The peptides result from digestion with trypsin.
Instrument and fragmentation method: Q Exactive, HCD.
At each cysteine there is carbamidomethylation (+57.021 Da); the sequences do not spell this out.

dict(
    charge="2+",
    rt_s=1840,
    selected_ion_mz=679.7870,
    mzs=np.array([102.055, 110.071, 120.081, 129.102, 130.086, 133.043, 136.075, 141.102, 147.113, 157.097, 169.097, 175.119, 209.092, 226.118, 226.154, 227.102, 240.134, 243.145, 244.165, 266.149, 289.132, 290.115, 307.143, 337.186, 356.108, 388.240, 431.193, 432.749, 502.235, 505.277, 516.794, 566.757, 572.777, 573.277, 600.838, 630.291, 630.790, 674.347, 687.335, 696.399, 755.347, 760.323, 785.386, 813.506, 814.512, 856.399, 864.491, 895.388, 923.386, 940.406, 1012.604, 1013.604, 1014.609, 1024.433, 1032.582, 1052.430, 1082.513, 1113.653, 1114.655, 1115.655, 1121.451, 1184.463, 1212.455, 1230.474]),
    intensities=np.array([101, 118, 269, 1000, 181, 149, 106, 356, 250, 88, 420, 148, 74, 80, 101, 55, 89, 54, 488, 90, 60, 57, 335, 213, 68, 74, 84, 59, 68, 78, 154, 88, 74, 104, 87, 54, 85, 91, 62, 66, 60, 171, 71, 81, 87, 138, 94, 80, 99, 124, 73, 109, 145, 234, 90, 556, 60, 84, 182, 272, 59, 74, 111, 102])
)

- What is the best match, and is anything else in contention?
  [-17.0265]-QDEFTRYECK (confidence 0.99)

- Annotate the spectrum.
  102.055 Imm-E, 120.081 Imm-F, 129.102 y1-H2O, 130.086 y1-NH3, 133.043 Imm-C(cam), 136.075 Imm-Y, 147.113 y1, 289.132 y2-H2O, 290.115 y2-NH3, 307.143 y2, 356.108 b3, 502.235 y7²⁺, 566.757 y8²⁺, 755.347 y5, 760.323 b6, 856.399 y6, 895.388 a7, 923.386 b7, 1024.433 a8, 1052.430 b8, 1184.463 a9, 1212.455 b9